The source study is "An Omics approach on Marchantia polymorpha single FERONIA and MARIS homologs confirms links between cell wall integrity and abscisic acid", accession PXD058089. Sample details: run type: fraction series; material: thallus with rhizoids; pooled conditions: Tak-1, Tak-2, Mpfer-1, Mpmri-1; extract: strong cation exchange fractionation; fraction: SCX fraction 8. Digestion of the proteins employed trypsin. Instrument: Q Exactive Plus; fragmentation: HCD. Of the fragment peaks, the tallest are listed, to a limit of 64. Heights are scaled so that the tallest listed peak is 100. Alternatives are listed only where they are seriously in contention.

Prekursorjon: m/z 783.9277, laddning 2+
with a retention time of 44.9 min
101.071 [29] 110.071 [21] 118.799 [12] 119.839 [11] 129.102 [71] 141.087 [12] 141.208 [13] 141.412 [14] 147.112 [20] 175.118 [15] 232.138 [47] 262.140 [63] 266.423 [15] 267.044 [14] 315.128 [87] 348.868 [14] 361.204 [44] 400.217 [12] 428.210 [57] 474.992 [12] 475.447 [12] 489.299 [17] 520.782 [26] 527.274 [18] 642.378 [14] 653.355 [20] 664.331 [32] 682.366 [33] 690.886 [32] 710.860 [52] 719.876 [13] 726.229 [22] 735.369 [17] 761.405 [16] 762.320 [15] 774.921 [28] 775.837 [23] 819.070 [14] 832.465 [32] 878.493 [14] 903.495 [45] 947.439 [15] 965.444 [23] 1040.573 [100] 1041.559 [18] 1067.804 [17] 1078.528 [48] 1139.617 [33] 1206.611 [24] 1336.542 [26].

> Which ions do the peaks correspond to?
* 147.112 = y1 +K
* 262.140 = y2 +D
* 361.204 = y3 +V
* 489.299 = y4 +K
* 832.465 = y7 +TEI
* 903.495 = y8 +A
* 1040.573 = y9 +H
* 520.782 = y9^2
* 1139.617 = y10 +V
* 690.886 = y12^2 +QL
* 315.128 = b3 +ADQ
* 428.210 = b4 +L
* 527.274 = b5 +V
* 664.331 = b6 +H
* 735.369 = b7 +A
* 965.444 = b9 +TE
* 1078.528 = b10 +I
* 1206.611 = b11 +K
* 653.355 = b12^2 +V
* 710.860 = b13^2 +D
* 129.102 = y1-H2O
* 682.366 = y12-NH3^2
* 947.439 = b9-H2O
* 400.217 = a4
* 774.921 = precursor-H2O^2
* 101.071 = imm. Q
* 110.071 = imm. H

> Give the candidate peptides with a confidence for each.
{"ADQLVHATEIKVDK": "99%"}

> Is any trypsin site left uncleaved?
1 (after K11).